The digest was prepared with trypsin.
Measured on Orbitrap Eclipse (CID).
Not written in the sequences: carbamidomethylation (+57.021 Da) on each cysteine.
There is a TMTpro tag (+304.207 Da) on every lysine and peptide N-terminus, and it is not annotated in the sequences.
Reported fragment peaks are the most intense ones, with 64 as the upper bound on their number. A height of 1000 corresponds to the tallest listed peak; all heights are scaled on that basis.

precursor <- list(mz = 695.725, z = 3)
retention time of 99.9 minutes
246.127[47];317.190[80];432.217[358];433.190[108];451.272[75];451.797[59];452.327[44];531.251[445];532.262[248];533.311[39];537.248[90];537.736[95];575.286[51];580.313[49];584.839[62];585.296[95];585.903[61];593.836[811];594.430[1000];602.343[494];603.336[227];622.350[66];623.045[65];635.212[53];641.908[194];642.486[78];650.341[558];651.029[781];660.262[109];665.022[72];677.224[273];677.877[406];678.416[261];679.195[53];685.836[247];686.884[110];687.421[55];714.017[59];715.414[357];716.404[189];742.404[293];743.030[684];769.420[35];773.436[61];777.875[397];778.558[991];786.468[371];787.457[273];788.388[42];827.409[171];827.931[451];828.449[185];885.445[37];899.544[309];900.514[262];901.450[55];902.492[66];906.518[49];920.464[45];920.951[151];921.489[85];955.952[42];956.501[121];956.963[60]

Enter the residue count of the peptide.
19 amino acid residues.

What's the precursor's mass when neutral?
The value is 2084.153 Da, the product of (m/z − 1.00728) and 3.

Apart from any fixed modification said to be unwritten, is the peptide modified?
No, none.

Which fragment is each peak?
ion	m/z
y3 +AAR	317.190
y4 +D	432.217
y6 +AV	602.343
y7 +L	715.414
y8 +A	786.468
y9 +L	899.544
b4	603.336
b6 +GL	773.436
b7 +E	902.492
y6-NH3	585.296
y8-NH3	769.420

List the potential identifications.
GSGPGLEGNLLALAVDAAR
Match confidence: secure, 99%

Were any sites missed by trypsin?
Missed sites: 0.

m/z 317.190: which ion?
Peak at m/z 317.190, assigned y3: the last 3 residues (AAR), charge 1+.

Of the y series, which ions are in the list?
y3, y4, y6, y7, y8 and y9.

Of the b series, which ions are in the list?
b4, b6 and b7.